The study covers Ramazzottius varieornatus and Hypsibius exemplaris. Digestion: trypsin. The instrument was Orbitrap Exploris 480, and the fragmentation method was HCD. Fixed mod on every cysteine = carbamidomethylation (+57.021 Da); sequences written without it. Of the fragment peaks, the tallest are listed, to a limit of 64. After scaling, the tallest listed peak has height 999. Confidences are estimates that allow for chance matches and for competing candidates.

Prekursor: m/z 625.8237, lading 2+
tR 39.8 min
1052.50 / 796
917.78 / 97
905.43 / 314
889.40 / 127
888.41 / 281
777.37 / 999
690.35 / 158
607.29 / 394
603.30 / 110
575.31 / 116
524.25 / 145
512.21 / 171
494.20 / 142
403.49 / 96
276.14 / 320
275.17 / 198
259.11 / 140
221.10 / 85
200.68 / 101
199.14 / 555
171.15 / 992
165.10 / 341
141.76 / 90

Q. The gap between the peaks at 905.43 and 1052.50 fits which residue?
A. The spacing comes out at 147.07. That corresponds to phenylalanine (F), residue mass 147.07.

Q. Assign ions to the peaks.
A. {"171.15": "a2", "199.14": "b2", "275.17": "y2", "276.14": "int(FQ)", "575.31": "y5", "690.35": "y6", "777.37": "y7", "888.41": "y8-17", "905.43": "y8", "1052.50": "y9"}

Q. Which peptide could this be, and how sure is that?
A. VVFQSDNSVQK (99%)

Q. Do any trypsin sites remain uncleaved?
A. No missed sites.

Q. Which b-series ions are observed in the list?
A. b2.

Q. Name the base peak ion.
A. m/z 777.37 is due to y7, that is, the last 7 residues (SDNSVQK), charge 1+.

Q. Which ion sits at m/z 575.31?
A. Peak at m/z 575.31, assigned y5: the last 5 residues (NSVQK), charge 1+.